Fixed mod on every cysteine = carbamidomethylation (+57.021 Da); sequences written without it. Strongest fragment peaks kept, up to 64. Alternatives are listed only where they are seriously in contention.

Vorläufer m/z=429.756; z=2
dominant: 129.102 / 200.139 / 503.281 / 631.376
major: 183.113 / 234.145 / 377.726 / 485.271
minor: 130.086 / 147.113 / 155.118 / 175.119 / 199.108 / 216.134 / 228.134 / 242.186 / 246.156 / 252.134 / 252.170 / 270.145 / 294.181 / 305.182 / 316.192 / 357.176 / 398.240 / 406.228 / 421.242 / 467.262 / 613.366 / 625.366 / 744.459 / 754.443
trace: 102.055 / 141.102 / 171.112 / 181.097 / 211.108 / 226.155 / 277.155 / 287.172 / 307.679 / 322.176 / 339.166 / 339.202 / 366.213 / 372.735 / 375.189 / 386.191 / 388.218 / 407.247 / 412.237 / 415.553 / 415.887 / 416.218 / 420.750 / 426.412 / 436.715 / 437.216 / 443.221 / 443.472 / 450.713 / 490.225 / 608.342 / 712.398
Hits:
* NLKPTASK - very strong, 99%
Theoretical neutral mass: 857.4971 Da
Species: Homo sapiens
Measured neutral mass: 857.497 Da
Fragment matches: y1 (147.11), y2 (234.15), y3 (305.18), y4 (406.23), y5 (503.28), y6 (631.38), y6^2+ (316.19), y7 (744.46), y7^2+ (372.74), b2 (228.13), b6 (625.37), b7 (712.40), y1-H2O (129.10), y1-NH3 (130.09), y2-H2O (216.13), y3-H2O (287.17), y4-H2O (388.22), y5-H2O (485.27), y6-H2O (613.37), y6-NH3^2+ (307.68), b2-NH3 (211.11), b3-NH3 (339.20), b6-NH3 (608.34), a2 (200.14), precursor-H2O^2+ (420.75), precursor-NH3^2+ (421.24), int PT-CO (171.11), int PT-H2O (181.10), int PT (199.11), int KP (226.16), int LK (242.19), int PTA-H2O (252.13), int PTA (270.15), int PTAS (357.18), int KPTA (398.24)

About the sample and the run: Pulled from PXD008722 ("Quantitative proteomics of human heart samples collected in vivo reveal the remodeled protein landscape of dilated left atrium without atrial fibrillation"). The material is from Homo sapiens. Experimental condition: material: right atrium biopsy; clinical group: mitral valve regurgitation; fraction: 10. The protease here was trypsin. Peptides were fragmented with HCD and the spectra were recorded on Q Exactive.